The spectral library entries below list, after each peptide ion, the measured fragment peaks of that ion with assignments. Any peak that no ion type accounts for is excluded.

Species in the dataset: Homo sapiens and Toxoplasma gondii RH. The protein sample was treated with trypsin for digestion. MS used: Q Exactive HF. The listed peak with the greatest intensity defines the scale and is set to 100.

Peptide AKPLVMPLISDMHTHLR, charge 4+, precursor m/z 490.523
110.072;4 [imm. H]
175.119;14 [y1]
271.178;4 [y2-NH3]
288.205;6 [y2]
310.214;4 [int PLV]
425.263;4 [y3]
517.323;4 [b10-NH3^2]
526.316;10 [y4]
555.285;6 [y9^2]
640.383;7 [b6]
646.331;41 [y5-NH3]
794.415;20 [y6]
880.469;100 [y15^2]
996.481;39 [y8]
Certainty: 0.99

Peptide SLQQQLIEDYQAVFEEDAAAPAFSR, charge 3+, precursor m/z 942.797
101.072;1 [imm. Q]
120.081;5 [imm. F]
136.076;5 [imm. Y]
169.099;2 [int AP]
173.129;1 [a2]
175.120;4 [y1]
201.124;3 [b2]
242.151;3 [int LQ]
245.127;2 [y2-NH3]
249.125;3 [int FE-CO]
257.126;3 [int QQ]
277.119;3 [int FE]
292.131;5 [int YQ]
577.313;60 [y5]
585.303;12 [b5]
648.348;49 [y6]
719.386;49 [y7]
790.424;27 [y8]
905.454;64 [y9]
1034.494;55 [y10]
1163.538;28 [y11]
1310.601;100 [y12]
Certainty: 0.99

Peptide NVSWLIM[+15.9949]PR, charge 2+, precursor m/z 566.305
159.092;1 [imm. W]
175.119;4 [y1]
186.124;7 [a2]
214.119;3 [b2]
255.146;1 [y2-NH3]
272.173;2 [y2]
283.141;2 [b3-H2O]
419.206;1 [y3]
468.294;4 [y4-CH4SO]
500.279;1 [y8-H2O^2]
532.292;9 [y4]
581.379;14 [y5-CH4SO]
645.379;14 [y5]
767.460;20 [y6-CH4SO]
831.454;9 [y6]
854.490;100 [y7-CH4SO]
918.489;36 [y7]
Certainty: 0.99

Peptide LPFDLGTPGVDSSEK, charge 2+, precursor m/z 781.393
120.081;1 [imm. F]
183.150;2 [a2]
211.145;2 [b2]
360.156;13 [int PFD]
363.187;1 [y3]
369.177;2 [int PGVD]
445.249;3 [a4]
450.220;10 [y4]
473.240;15 [b4]
530.264;3 [int PFDLG]
543.246;1 [int PGVDSS]
565.247;10 [y5]
631.314;4 [int PFDLGT]
664.318;3 [y6]
703.331;1 [y7-H2O]
715.849;10 [y14-H2O^2]
721.338;4 [y7]
724.850;7 [y14^2]
725.354;10 [y14^2+i]
800.376;9 [y8-H2O]
818.391;100 [y8]
919.441;19 [y9]
958.457;15 [y10-H2O]
976.461;67 [y10]
1071.529;6 [y11-H2O]
1089.540;38 [y11]
1186.564;8 [y12-H2O]
1204.570;46 [y12]
1351.643;44 [y13]
Certainty: 0.99